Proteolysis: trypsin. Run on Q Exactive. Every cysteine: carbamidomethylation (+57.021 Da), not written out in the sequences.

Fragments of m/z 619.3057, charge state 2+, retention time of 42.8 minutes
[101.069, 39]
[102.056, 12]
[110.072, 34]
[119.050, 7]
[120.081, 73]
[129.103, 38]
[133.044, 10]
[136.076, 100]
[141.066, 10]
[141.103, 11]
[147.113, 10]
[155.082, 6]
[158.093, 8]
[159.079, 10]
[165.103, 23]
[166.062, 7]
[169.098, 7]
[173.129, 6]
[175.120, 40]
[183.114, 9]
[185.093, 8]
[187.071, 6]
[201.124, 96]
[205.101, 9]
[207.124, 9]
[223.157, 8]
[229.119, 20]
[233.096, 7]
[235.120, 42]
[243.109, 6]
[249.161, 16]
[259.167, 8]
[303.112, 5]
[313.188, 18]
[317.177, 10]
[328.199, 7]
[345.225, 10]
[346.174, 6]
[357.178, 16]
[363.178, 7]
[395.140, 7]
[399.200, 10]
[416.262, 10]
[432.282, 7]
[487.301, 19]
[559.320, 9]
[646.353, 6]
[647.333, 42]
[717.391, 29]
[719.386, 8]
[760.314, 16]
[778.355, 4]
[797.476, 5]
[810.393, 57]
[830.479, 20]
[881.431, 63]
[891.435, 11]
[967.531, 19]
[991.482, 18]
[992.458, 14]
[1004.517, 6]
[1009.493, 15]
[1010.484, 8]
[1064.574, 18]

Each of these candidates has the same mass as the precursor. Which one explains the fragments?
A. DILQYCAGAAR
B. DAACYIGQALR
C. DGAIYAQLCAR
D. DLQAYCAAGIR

(D)
The counts of b and y ions that match are 4 for A, 3 for B, 5 for C and 10 for D.

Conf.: 99%
Peak assignments:
133.044 → C(cam) immonium
136.076 → Y immonium
158.093 → y1-NH3
175.120 → y1
201.124 → a2
229.119 → b2
303.112 → internal-CAA
313.188 → internal-LQA
328.199 → y3-NH3
345.225 → y3
357.178 → b3
395.140 → internal-AYC
416.262 → y4
487.301 → y5
647.333 → y6
810.393 → y7
881.431 → y8
992.458 → y9-NH3
1009.493 → y9
Apparently also in the isolation window: GESDKNEIYLSPAPHIASPVTSR/4 at m/z 617.82, with b2 187.071, y5 559.320, y6 646.353, y7 717.391, b7 760.314, y8 830.479, y9 967.531